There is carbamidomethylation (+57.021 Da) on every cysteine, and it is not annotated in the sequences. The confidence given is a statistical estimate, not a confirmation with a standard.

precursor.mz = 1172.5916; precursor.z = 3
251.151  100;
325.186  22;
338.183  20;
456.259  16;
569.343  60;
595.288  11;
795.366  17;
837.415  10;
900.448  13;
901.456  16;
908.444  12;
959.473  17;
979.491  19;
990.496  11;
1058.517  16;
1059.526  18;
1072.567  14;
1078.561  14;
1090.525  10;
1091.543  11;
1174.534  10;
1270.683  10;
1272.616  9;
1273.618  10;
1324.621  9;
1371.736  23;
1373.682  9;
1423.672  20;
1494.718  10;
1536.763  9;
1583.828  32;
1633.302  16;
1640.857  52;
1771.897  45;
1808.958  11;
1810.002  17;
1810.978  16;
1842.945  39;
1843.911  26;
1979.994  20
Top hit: IHSQEEALAVMDVLHAMGPDTVVITSSDLPSPR
Match confidence: secure, 99%
Modifications: none | Monoisotopic mass: 3514.7436 Da | Bonds covered: 20 of 32 | Protein: Pyridoxal kinase (PDXK, A0ABI7XNQ4) | Position in protein: 162-194 | Species: Felis catus | Precursor neutral mass: 3514.753 Da
Annotated peaks: {"456.259": "y4", "569.343": "y5", "959.473": "y9", "1072.567": "y10", "1270.683": "y12", "1371.736": "y13", "1583.828": "y15", "1640.857": "y16", "1771.897": "y17", "1842.945": "y18", "1979.994": "y19", "990.496": "y19^2", "1633.302": "y31^2", "251.151": "b2", "338.183": "b3", "595.288": "b5", "795.366": "b7", "908.444": "b8", "979.491": "b9", "1078.561": "b10", "1324.621": "b12", "1423.672": "b13", "1536.763": "b14", "837.415": "b15^2"}

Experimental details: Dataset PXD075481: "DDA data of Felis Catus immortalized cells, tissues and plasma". Species: Felis catus. Sample conditions: material: brain tissue; health: healthy. Digestion: trypsin. Mass spectrometer Q Exactive HF, fragmentation HCD.